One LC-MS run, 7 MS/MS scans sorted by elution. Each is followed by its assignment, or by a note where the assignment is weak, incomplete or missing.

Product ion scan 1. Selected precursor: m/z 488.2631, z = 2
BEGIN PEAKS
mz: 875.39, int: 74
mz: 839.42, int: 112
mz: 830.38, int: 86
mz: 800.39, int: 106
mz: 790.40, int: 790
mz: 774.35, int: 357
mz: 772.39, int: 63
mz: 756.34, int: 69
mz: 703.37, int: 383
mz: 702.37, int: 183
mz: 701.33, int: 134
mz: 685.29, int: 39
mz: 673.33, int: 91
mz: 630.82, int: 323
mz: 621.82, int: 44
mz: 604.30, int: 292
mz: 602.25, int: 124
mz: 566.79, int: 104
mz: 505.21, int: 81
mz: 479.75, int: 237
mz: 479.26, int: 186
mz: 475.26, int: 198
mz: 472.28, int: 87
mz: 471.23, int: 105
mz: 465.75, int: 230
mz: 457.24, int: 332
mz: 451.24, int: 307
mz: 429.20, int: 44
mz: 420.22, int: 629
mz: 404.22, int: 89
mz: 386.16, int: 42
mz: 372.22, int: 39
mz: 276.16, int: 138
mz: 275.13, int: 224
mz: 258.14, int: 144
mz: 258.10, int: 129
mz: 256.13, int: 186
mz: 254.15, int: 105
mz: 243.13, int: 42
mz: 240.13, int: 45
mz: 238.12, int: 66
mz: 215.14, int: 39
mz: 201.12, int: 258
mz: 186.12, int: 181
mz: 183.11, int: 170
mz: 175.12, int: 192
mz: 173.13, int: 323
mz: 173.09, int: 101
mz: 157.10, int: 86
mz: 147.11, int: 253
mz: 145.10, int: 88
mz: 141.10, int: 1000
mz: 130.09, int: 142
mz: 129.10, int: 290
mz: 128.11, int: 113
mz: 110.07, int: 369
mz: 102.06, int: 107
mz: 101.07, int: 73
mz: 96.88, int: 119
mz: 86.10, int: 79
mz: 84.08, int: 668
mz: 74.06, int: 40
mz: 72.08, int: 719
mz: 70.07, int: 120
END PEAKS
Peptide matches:
#1 K(cam)SVEATQR 55%
#2 (cam)-KSVEATQR 35%
Positional isomers that this scan does not fully resolve.
Fragment ions, taking the likeliest candidate:
y7: 790.40
immonium V: 72.08
y6: 703.37
y5: 604.30
p-NH3 2+: 479.75
y4: 475.26
y1: 175.12
p-H2O 2+: 479.26
b2-NH3: 256.13
immonium E: 102.06
y3: 404.22
immonium Q: 101.07
y7-H2O: 772.39
immonium T: 74.06
b3: 372.22

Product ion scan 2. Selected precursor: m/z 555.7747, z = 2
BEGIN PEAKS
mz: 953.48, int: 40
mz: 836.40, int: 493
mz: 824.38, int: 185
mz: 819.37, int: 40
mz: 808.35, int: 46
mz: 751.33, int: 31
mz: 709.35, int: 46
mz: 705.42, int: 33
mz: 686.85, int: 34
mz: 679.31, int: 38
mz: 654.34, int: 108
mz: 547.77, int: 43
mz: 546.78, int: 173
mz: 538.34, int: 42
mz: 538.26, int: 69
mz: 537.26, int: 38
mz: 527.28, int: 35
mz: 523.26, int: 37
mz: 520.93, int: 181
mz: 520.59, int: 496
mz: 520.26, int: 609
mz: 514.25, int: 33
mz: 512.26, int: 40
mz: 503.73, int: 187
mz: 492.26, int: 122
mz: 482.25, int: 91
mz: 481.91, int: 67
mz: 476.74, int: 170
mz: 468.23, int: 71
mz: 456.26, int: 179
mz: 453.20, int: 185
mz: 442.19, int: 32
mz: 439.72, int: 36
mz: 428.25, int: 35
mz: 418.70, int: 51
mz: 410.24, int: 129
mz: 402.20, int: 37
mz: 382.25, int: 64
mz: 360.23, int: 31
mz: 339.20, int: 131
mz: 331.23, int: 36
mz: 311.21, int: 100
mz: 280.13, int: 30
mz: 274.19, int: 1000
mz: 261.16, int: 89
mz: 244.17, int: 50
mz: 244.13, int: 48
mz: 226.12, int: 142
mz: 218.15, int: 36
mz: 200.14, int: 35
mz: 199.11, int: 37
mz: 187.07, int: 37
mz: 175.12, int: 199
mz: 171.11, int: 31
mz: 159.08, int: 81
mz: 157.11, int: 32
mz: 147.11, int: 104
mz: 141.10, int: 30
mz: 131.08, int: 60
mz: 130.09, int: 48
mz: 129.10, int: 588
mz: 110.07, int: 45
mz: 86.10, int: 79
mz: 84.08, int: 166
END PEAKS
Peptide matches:
#1 SAKN(deam)GYEVNK 90%
PTMs: deamidation on N4
Calculated monoisotopic mass: 1109.5353 Da
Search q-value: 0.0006
Fragment ions:
y1-H2O: 129.10
y7: 824.38
y8 2+: 476.74
immonium K-NH3: 84.08
y1: 147.11
y2: 261.16
b2: 159.08
y8-NH3 2+: 468.23
a2: 131.08
y2-NH3: 244.13
y1-NH3: 130.09
y6: 709.35
y9 2+: 512.26
b4: 402.20
b5-NH3: 442.19
y3: 360.23
b7: 751.33

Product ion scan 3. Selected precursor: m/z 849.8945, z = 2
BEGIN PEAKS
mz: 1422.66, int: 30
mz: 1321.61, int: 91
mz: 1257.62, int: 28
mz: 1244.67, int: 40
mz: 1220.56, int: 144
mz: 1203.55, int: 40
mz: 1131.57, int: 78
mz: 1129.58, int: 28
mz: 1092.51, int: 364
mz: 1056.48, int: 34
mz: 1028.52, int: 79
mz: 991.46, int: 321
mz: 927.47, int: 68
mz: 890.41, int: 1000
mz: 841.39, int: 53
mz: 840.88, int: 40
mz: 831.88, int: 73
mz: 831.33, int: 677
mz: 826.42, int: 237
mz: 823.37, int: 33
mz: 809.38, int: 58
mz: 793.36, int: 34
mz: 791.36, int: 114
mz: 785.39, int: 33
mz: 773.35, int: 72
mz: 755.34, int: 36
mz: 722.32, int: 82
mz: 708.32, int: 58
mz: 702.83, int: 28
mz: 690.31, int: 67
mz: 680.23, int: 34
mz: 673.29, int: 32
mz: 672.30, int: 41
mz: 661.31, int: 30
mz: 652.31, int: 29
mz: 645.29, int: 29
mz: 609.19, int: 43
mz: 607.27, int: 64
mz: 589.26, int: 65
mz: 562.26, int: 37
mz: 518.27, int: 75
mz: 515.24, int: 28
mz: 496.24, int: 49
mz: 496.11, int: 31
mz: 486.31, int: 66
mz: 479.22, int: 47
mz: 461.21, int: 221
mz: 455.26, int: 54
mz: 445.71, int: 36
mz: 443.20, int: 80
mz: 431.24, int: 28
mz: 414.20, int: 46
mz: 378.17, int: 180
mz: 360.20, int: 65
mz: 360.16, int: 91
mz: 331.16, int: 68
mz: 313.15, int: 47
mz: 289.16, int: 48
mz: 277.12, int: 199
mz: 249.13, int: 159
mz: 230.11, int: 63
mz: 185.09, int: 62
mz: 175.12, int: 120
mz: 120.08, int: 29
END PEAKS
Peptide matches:
#1 M(diox)LTTQTTPAGM(ox)SAANR 85%
#2 something unlisted 15%
PTMs: dioxidation on M1 and oxidation on M11
Calculated monoisotopic mass: 1697.7713 Da
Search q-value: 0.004
Fragment ions:
y9: 890.41
y11: 1092.51
y10: 991.46
y9-CH4SO: 826.42
b4-H2O: 461.21
b2: 277.12
b3: 378.17
a2: 249.13
y12: 1220.56
y1: 175.12
b7-H2O: 791.36
b3-H2O: 360.16
y13: 1321.61
y7: 722.32
y11-CH4SO: 1028.52
y5: 518.27
internal TTQ: 331.16
y10-CH4SO: 927.47
b6-H2O: 690.31
b5-H2O: 589.26
y3: 360.20
b5: 607.27
internal TQ: 230.11
b6: 708.32
b7: 809.38
y10 2+: 496.24
y2: 289.16
b4: 479.22
internal TTQ-H2O: 313.15
y12-NH3: 1203.55
p-H2O 2+: 840.88
y9 2+: 445.71
y8: 793.36
y14: 1422.66
y13 2+: 661.31
y13-H2O 2+: 652.31
y14-H2O 2+: 702.83
y4: 431.24
y13-CH4SO: 1257.62

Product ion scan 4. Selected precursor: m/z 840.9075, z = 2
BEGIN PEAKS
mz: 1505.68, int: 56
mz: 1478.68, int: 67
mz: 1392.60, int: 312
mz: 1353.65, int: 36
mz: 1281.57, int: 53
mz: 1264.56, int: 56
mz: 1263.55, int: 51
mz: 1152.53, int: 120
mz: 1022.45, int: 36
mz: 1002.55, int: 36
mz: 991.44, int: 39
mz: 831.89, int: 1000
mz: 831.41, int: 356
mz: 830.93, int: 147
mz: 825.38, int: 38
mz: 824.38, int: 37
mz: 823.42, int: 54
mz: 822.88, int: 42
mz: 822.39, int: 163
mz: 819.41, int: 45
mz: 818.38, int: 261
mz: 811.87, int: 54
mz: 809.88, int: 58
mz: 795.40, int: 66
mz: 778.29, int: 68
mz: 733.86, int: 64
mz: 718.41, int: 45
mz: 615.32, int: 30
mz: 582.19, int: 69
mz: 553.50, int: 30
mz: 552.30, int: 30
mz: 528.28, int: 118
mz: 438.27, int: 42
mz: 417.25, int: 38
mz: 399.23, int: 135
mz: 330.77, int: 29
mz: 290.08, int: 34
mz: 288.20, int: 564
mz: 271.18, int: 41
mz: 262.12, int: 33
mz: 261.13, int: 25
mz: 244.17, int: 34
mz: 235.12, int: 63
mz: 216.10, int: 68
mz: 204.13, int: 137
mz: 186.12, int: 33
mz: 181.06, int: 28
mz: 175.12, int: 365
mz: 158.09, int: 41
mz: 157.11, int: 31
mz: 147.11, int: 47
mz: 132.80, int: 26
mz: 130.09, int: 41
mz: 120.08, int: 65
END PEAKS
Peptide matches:
#1 RLEESTATTC(cam)NEIR as its M+1 isotope 80%
#2 something unlisted 20%
Fragment ions:
p-NH3 2+: 831.89
y2: 288.20
y1: 175.12
p-H2O 2+: 831.41
b12: 1392.60
b3: 399.23
y10: 1152.53
b4: 528.28
y11-NH3: 1264.56
b13: 1505.68
y11: 1281.57
b11: 1263.55
y2-NH3: 271.18
y1-NH3: 158.09
y3: 417.25
y1-H2O: 157.11
b5: 615.32

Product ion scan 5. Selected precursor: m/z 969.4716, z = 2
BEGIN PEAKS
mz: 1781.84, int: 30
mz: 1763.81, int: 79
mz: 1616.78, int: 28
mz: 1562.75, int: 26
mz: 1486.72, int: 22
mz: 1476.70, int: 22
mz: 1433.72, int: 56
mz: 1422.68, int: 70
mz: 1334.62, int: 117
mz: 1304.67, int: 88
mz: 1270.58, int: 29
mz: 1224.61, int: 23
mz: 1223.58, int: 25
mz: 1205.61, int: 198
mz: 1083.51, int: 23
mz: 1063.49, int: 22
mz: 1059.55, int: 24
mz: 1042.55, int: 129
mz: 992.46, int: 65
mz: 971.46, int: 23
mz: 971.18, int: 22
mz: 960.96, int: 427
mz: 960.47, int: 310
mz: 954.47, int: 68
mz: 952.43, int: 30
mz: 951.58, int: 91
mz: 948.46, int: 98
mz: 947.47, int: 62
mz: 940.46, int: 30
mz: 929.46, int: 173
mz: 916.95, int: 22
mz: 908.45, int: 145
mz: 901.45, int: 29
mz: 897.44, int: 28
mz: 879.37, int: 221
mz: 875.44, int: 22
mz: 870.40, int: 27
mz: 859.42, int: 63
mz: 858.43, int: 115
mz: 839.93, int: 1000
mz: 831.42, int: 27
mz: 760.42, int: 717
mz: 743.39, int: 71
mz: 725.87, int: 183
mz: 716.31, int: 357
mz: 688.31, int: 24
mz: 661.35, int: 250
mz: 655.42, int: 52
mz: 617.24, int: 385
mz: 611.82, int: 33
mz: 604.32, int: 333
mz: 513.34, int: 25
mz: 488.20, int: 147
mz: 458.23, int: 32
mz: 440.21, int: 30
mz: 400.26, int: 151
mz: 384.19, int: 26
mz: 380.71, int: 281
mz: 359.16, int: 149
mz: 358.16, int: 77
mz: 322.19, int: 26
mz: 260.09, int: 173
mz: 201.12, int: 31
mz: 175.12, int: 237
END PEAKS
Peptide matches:
#1 (cam)-SDVEEVYLADRPANFR 90%
PTMs: carbamidomethylation on the N-terminus
Calculated monoisotopic mass: 1936.9279 Da
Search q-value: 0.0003
Fragment ions:
y14 2+: 839.93
y6: 760.42
p-NH3 2+: 960.96
b5: 617.24
b6: 716.31
y5: 604.32
p-H2O 2+: 960.47
y11 2+: 661.35
y1: 175.12
b7: 879.37
y10-NH3: 1205.61
y12 2+: 725.87
b2: 260.09
y8-NH3: 929.46
b3: 359.16
b4: 488.20
y9-NH3: 1042.55
b11: 1334.62
y11-NH3: 1304.67
b15: 1763.81
internal VEE: 358.16
y6-NH3: 743.39
b8: 992.46
y12-NH3: 1433.72
y10 2+: 611.82
y15 2+: 897.44
y14-NH3 2+: 831.42
y2: 322.19
y13-NH3: 1562.75
b9: 1063.49

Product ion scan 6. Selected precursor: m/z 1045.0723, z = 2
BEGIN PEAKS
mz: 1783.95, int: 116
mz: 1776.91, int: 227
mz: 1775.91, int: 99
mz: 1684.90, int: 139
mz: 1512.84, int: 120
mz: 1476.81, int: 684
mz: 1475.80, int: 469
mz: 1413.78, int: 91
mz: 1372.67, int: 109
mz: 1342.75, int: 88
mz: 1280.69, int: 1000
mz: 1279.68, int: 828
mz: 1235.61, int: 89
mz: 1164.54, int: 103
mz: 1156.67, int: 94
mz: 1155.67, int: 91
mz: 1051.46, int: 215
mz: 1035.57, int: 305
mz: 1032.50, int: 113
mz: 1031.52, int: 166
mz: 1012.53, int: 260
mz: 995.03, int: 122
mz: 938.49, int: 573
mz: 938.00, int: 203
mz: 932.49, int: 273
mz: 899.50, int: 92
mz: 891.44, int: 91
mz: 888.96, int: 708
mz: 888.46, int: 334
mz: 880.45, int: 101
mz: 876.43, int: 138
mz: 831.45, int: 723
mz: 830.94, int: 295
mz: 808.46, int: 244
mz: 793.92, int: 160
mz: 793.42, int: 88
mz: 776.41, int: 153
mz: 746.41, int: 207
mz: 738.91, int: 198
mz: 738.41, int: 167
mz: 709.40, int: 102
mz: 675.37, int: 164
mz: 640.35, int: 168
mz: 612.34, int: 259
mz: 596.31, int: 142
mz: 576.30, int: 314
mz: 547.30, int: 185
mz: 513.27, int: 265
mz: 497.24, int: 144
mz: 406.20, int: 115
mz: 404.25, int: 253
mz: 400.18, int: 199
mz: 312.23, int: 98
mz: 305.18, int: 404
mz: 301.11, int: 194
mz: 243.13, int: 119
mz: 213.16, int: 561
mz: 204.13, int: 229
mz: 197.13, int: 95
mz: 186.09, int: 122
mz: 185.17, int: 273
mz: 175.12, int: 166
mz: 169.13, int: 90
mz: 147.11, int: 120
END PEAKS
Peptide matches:
#1 VLVN(deam)GQPVPHLWAVGDVTGK as its M+2 isotope 90%
PTMs: deamidation on N4
Calculated monoisotopic mass: 2086.1211 Da
Fragment ions:
y12 M+1: 1280.69
y12: 1279.68
y16 2+ M+1: 831.45
y17 2+ M+1: 888.96
y14 M+1: 1476.81
y18 2+ M+1: 938.49
b2: 213.16
y14: 1475.80
y3: 305.18
y17 2+: 888.46
y6: 576.30
p-NH3 2+: 1035.57
y16 2+: 830.94
a2: 185.17
y9: 932.49
b6: 612.34
y4: 404.25
b8: 808.46
y2: 204.13
y17 M+1: 1776.91
y8: 746.41
y18 2+: 938.00
internal VN(deam)GQ: 400.18
y14 2+ M+1: 738.91
internal N(deam)GQ: 301.11
y12 2+: 640.35
y14 2+: 738.41
y7: 675.37
y15-NH3 2+: 793.92
internal GQ: 186.09
y1: 147.11
b7: 709.40
y17: 1775.91
b3: 312.23
internal PV: 197.13
internal PV-CO: 169.13

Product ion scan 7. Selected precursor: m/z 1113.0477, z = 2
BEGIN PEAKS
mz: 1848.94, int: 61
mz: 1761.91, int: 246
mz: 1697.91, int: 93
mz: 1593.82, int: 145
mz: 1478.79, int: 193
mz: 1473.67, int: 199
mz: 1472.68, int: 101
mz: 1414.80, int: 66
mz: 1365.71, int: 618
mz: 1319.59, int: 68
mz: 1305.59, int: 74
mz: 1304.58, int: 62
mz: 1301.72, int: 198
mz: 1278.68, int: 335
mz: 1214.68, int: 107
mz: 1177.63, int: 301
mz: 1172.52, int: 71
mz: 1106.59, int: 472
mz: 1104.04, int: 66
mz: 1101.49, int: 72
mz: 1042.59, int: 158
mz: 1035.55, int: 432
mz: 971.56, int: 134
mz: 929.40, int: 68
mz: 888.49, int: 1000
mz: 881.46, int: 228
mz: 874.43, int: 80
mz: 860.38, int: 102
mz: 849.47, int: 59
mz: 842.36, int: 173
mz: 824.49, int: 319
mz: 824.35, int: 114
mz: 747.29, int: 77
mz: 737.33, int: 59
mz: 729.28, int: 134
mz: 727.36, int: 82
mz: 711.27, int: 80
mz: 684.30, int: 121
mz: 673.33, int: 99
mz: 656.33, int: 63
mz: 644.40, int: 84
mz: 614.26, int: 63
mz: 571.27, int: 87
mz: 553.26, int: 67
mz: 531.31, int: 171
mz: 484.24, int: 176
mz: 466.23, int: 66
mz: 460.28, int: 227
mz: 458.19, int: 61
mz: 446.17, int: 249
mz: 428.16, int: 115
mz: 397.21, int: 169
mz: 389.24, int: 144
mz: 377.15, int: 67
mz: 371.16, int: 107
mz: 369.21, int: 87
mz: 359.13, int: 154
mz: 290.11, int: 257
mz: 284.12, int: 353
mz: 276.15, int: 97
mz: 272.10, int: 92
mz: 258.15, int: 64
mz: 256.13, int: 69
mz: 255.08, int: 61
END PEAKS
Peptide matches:
#1 SW(ox)SSPADLSTAAFPM(ox)LAALEK 70%
#2 something unlisted 30%
Fragment ions:
y8: 888.49
y13: 1365.71
y10: 1106.59
y9: 1035.55
internal PAD: 284.12
y12: 1278.68
y8-CH4SO: 824.49
y11: 1177.63
b2: 290.11
b4-H2O: 446.17
y17: 1761.91
y17 2+: 881.46
y4: 460.28
y14: 1478.79
internal PADLS: 484.24
b8-H2O: 842.36
y5: 531.31
internal PADL: 397.21
y10-CH4SO: 1042.59
b3-H2O: 359.13
y15: 1593.82
y3: 389.24
b7-H2O: 729.28
internal SPAD: 371.16
y12-CH4SO: 1214.68
b8: 860.38
y2: 276.15
y17-CH4SO: 1697.91
b2-H2O: 272.10
y6: 644.40
b7: 747.29
b11-H2O: 1101.49
b12-H2O: 1172.52
internal SPA: 256.13
b9-H2O: 929.40
b13-H2O: 1319.59
b3: 377.15
y14-CH4SO: 1414.80
p-H2O 2+: 1104.04
y2-H2O: 258.15
b6-H2O: 614.26
y18: 1848.94

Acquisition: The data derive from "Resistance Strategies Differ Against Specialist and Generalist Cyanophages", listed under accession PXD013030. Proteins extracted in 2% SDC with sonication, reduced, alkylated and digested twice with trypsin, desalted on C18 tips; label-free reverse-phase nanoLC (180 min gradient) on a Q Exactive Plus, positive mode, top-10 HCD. The sample: organism: Synechococcus; treatment: cyanophage infection. Digestion: trypsin. Dissociation method: HCD.